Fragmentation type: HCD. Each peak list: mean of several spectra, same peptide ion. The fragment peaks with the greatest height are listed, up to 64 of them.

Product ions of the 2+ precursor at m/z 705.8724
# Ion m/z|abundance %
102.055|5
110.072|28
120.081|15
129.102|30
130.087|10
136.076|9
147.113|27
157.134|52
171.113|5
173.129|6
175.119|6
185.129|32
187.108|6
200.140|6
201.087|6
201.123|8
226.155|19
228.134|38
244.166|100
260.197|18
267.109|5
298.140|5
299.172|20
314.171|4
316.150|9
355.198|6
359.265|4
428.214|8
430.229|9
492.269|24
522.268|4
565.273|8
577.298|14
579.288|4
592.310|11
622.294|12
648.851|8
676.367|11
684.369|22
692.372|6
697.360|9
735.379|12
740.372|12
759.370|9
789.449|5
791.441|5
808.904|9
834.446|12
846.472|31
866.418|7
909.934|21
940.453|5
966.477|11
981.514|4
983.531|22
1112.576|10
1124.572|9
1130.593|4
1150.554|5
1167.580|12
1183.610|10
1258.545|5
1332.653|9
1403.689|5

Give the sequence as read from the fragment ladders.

Precursor m/z = 705.8724, charge = 2+, neutral mass = 1409.730 Da.

The y-ion series, read from the C-terminus, with a start of 19.018 (water plus a proton):
y1 147.113: +128.095 = K
y2 244.166: +97.053 = P
y ion 430.229: +186.063 = a gap that fits W, or A + D, or E + G (order open)
y ion 577.298: +147.069 = F
y ion 676.367: +99.069 = V
y ion 789.449: +113.082 = L/I
y ion 846.472: +57.023 = G
y ion 983.531: +137.059 = H
y ion 1112.576: +129.045 = E
y ion 1183.610: +71.034 = A
Step from the last y ion to MH+: 227.13 = a gap that fits A + R, or L/I + N, or Q + V (order open)

b fragments, read from the N-terminus, starting with one proton (1.007):
b2 228.134: +227.127 = a gap that fits A + R, or L/I + N, or Q + V (order open)
b3 299.172: +71.038 = A
b4 428.214: +129.042 = E
b5 565.273: +137.059 = H
b6 622.294: +57.021 = G
b7 735.379: +113.085 = L/I
b8 834.446: +99.067 = V
b9 981.514: +147.068 = F
b ion 1167.580: +186.066 = a gap that fits W, or A + D, or E + G (order open)
Beyond the last b ion, up to the whole peptide (MH+, less water): 225.15 = a gap that fits K + P (order open)

That gives <227.127>AEHGLVF<186.066>PK; these steps do not settle the rest. L = Leu or Ile.

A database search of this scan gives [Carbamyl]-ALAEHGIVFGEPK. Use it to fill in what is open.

227.127 Da is [Carbamyl]-AL, whose residues add up to 227.127.
186.066 Da is GE, whose residues add up to 186.064.
Its calculated mass is 1409.730 Da, and the precursor gives 1409.730.

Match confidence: firm
Marked peaks:
m/z 147.113: y1
m/z 244.166: y2
m/z 430.229: y4
m/z 577.298: y5
m/z 676.367: y6
m/z 789.449: y7
m/z 846.472: y8
m/z 983.531: y9
m/z 492.269: y9++
m/z 1112.576: y10
m/z 1183.610: y11
m/z 592.310: y11++
m/z 648.851: y12++
m/z 228.134: b2
m/z 299.172: b3
m/z 428.214: b4
m/z 565.273: b5
m/z 622.294: b6
m/z 735.379: b7
m/z 834.446: b8
m/z 981.514: b9
m/z 1167.580: b11
m/z 129.102: y1-H2O
m/z 130.087: y1-NH3
m/z 226.155: y2-H2O
m/z 355.198: y3-H2O
m/z 200.140: a2
m/z 697.360: precursor-NH3++
m/z 157.134: int. LA-CO
m/z 171.113: int. GI
m/z 185.129: int. LA
m/z 201.087: int. AE
m/z 267.109: int. EH
m/z 314.171: int. LAE
m/z 102.055: E immonium
m/z 110.072: H immonium
m/z 120.081: F immonium